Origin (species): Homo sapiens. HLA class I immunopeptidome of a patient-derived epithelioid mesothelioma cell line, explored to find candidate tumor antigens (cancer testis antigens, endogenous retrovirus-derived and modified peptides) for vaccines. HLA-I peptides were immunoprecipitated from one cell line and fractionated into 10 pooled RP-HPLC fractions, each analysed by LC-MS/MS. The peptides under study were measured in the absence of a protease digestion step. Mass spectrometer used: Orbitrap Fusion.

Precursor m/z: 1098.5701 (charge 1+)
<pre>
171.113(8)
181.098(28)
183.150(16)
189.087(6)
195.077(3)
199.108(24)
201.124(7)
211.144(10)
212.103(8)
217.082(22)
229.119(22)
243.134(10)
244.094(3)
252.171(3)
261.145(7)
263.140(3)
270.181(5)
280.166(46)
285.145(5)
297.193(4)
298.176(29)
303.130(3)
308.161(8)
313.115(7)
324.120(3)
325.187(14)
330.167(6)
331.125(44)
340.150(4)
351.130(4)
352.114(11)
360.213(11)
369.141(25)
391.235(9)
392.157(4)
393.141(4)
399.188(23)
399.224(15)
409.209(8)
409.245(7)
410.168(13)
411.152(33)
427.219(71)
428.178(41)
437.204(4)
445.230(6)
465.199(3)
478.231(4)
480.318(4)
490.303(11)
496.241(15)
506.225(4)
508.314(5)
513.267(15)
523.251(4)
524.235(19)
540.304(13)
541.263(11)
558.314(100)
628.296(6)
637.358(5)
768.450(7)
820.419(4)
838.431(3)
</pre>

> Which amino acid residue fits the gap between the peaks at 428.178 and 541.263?
With a residue mass of 113.084, leucine or isoleucine (L/I) matches the gap of 113.085.

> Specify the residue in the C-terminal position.
L/I = leucine or isoleucine.

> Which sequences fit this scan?
SENPLPTVEI [0.99]

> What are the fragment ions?
a2+ = 189.087, b2+ = 217.082, y2-H2O+ = 243.134, y2+ = 261.145, int. PTV-H2O = 280.166, int. PTV = 298.176, a3+ = 303.130, int. NPL = 325.187, int. TVE = 330.167, b3+ = 331.125, y3+ = 360.213, int. PLPT = 409.245, int. PTVE = 427.219, b4+ = 428.178, int. PLPTV = 508.314, a5+ = 513.267, b5-H2O+ = 523.251, b5-NH3+ = 524.235, y5-H2O+ = 540.304, b5+ = 541.263, y5+ = 558.314, int. PLPTVE = 637.358, y7+ = 768.450, b8-H2O+ = 820.419, b8+ = 838.431

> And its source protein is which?
SWI/SNF-related matrix-associated actin-dependent regulator of chromatin subfamily B member 1 (SMARCB1, Q12824), residues 329 to 338.

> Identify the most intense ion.
mz=558.314; ion=y5+; description=the last 5 residues (PTVEI), charge 1+

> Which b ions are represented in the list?
b2, b3, b4, b5 and b8.